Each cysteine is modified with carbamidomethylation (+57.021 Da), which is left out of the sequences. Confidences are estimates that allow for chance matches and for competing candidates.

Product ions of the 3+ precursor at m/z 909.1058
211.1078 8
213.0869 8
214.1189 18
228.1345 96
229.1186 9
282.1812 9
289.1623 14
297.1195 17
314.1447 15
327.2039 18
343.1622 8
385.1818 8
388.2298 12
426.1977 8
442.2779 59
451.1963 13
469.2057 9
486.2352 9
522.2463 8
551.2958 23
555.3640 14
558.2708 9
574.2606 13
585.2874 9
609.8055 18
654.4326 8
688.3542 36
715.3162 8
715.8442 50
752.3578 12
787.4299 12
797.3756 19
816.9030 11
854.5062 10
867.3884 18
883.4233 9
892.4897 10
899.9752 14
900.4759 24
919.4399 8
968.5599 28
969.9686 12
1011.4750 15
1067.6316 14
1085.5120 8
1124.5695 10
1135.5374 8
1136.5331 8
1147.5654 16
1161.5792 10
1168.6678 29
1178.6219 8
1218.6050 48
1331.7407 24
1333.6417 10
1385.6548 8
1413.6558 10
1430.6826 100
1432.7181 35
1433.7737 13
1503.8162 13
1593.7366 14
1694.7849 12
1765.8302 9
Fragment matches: [(289.1623, "y2"), (388.2298, "y3"), (551.2958, "y4"), (688.3542, "y5"), (787.4299, "y6"), (1161.5792, "y9"), (1218.6050, "y10"), (609.8055, "y10^2+"), (1333.6417, "y11"), (1430.6826, "y12"), (715.8442, "y12^2+"), (1593.7366, "y13"), (797.3756, "y13^2+"), (1694.7849, "y14"), (1765.8302, "y15"), (883.4233, "y15^2+"), (1011.4750, "y19^2+"), (1135.5374, "y21^2+"), (228.1345, "b2"), (327.2039, "b3"), (1413.6558, "y12-NH3"), (211.1078, "b2-NH3"), (213.0869, "int(PD)"), (214.1189, "int(NV)"), (229.1186, "int(VE)"), (343.1622, "int(NVE)")]
Sequence: INVETFGGAAATYPDGPNYVHYVNR (0.99)
Mods: none | Elemental formula: C123H177N33O38 | Calculated monoisotopic mass: 2724.2932 Da | Matched intensity: 52% | Bond coverage: 16 of 24 | From protein: DUF676 domain-containing protein (MXAN_2037, Q1DAQ6) | Position in protein: 242-266 | Order not fixed by the main ion series: I1-N2, T5-F6, G7-A10, P17-Y19, N24-R25
Further peaks fit a co-eluting peptide: QGQATYTVNAEVIPGLR (2+), giving b3 314.1447, b4 385.1818, y4 442.2779, b5 486.2352, y5 555.3640, y6 654.4326, y8 854.5062, y9 968.5599, y11 1168.6678, y12 1331.7407, y14 1503.8162

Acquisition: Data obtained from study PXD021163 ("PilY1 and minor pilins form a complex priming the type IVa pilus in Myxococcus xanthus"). In terms of species, the sample is from Myxococcus xanthus DK 1622. Recorded for this sample: strain: DK1622 derivative. Cleavage enzyme: trypsin. The experiment used Q Exactive as its mass spectrometer.